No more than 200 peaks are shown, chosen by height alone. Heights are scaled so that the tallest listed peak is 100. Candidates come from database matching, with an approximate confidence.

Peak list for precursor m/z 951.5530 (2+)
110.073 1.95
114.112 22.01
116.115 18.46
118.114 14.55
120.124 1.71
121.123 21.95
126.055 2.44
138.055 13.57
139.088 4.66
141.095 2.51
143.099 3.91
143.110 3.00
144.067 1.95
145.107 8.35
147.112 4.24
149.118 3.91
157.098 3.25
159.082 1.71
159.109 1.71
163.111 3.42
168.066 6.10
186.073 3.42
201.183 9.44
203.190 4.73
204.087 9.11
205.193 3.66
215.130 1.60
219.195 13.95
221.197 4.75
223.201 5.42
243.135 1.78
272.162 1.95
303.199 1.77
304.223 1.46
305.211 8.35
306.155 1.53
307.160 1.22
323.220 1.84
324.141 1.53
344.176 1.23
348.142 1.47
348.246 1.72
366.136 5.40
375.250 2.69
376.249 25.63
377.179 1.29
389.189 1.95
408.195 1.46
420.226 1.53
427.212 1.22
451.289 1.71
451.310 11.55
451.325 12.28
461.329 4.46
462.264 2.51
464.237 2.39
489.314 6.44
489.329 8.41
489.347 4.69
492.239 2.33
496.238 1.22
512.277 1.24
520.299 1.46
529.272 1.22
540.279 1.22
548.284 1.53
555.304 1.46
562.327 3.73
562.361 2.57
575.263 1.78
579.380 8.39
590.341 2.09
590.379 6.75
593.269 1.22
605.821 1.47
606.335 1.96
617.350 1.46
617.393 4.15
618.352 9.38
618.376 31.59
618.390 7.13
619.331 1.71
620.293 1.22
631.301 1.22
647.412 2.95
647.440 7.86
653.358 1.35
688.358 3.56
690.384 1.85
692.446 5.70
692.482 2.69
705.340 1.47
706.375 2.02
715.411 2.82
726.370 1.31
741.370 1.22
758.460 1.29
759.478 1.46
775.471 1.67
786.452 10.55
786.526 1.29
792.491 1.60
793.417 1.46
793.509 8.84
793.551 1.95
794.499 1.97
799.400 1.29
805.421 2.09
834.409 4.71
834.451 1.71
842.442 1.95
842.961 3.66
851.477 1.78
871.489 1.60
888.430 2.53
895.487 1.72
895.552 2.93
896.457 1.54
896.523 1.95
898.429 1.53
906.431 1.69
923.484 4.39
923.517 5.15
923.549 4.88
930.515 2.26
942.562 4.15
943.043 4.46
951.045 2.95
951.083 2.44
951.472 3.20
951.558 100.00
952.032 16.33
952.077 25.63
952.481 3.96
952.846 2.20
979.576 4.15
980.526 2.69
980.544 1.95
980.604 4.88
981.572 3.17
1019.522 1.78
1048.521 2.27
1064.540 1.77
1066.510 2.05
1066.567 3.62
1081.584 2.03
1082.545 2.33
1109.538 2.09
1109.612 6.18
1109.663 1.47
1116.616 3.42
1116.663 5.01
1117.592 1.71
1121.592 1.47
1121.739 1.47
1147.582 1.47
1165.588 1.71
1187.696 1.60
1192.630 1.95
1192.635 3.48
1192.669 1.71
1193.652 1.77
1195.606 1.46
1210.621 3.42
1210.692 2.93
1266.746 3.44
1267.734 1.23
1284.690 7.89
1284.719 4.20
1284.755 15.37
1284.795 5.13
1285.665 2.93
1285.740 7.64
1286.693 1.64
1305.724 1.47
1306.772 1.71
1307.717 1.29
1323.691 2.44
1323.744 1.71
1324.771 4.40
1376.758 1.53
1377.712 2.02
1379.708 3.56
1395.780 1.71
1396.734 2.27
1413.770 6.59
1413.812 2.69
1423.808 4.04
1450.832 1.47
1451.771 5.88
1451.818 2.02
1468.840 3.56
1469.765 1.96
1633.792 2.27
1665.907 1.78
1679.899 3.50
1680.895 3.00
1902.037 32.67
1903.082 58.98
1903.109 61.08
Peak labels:
| m/z | ion |
|---|---|
| 451.325 | y1 +K(+304.21) |
| 579.380 | y2 +Q |
| 692.446 | y3 +I |
| 793.509 | y4 +T |
| 979.576 | y5 +W |
| 1116.663 | y6 +H |
| 1187.696 | y7 +A |
| 1284.719 | y8 +P |
| 1413.770 | y9 +E |
| 376.249 | b1 +(+304.21)-A |
| 489.329 | b2 +L |
| 618.376 | b3 +E |
| 786.452 | b5 +PA |
| 923.517 | b6 +H |
| 462.264 | b6^2 |
| 1109.612 | b7 +W |
| 555.304 | b7^2 |
| 605.821 | b8^2 +T |
| 1323.744 | b9 +I |
| 1451.818 | b10 +Q |
| 562.361 | y2-NH3 |
| 1266.746 | y8-H2O |
| 1395.780 | y9-H2O |
| 1396.734 | y9-NH3 |
| 1192.635 | b8-H2O |
| 1305.724 | b9-H2O |
| 653.358 | b9-H2O^2 |
| 461.329 | a2 |
| 590.379 | a3 |
| 942.562 | precursor-H2O^2 |
| 943.043 | precursor-NH3^2 |
| 951.558 | precursor^2 |
| 306.155 | int PAH |
| 529.272 | int WTIQ |
| 110.073 | immonium H |
| 305.211 | tag ion |
| 114.112 | reporter |
| 116.115 | reporter |
| 118.114 | reporter |
| 121.123 | reporter |
Top candidate: (+304.21)-ALEPAHWTIQK(+304.21) 99%
PTMs: an iTRAQ 8-plex tag on the N-terminus and an iTRAQ 8-plex tag on K11; Molecular formula: C74[13C]14H140N22[15N]2O22; Calculated mass: 1901.0984 Da; Matched intensity: 36%; Cleavages seen: 10 of 10; Protein match: Amine oxidase (AOC3, A0ABI7X855); Taxon: Felis catus; Precursor neutral mass: 1901.091 Da

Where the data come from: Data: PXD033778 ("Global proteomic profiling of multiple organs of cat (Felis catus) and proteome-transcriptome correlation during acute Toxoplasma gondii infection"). The sample derives from Felis catus. Recorded for this sample: time: 7 days post-infection. The peptides result from digestion with trypsin. The peptides were measured on TripleTOF 5600.